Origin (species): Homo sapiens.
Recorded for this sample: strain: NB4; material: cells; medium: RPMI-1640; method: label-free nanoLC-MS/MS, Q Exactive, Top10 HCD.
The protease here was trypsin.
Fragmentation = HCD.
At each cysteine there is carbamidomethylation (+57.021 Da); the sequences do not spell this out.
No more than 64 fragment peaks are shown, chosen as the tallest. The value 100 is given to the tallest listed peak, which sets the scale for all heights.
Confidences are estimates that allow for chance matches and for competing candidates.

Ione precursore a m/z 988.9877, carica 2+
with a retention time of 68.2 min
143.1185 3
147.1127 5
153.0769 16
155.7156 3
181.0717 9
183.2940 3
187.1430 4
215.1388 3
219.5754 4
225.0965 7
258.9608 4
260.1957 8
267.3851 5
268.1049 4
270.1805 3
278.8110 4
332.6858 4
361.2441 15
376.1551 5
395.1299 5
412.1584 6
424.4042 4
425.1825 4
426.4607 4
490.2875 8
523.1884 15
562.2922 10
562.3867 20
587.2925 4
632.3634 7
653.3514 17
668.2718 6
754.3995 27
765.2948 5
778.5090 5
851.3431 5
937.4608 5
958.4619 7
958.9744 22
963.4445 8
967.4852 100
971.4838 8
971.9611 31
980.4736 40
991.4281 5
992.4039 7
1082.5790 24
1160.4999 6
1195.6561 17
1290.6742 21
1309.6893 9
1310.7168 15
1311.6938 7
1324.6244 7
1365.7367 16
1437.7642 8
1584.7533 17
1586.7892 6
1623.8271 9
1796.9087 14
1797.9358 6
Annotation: 147.1127 (y1), 153.0769 (a1), 181.0717 (b1), 187.1430 (int TI-CO), 215.1388 (int TI), 260.1957 (y2), 268.1049 (b2), 361.2441 (y3), 412.1584 (b4), 490.2875 (y4), 523.1884 (b5-NH3), 653.3514 (y5), 668.2718 (b6), 754.3995 (y6), 765.2948 (b7-NH3), 980.4736 (precursor-NH3++), 991.4281 (b9-H2O), 1082.5790 (y9), 1195.6561 (y10), 1309.6893 (y11), 1324.6244 (b12), 1437.7642 (y12), 1796.9087 (y16)
Ranking: {"(+43.01)-HSSGQQNLNTITYETLK": "99%"}
Elemental formula: C83H133N25O31; Precursor mass error: +0.5 ppm; Explained intensity: 40%; Backbone bonds with an ion: 13 of 16; Source protein: DNA-directed RNA polymerase III subunit RPC9 (CRCP, O75575); Taxon: Homo sapiens; Residues whose order the peaks leave open: S3-G4, N9-I11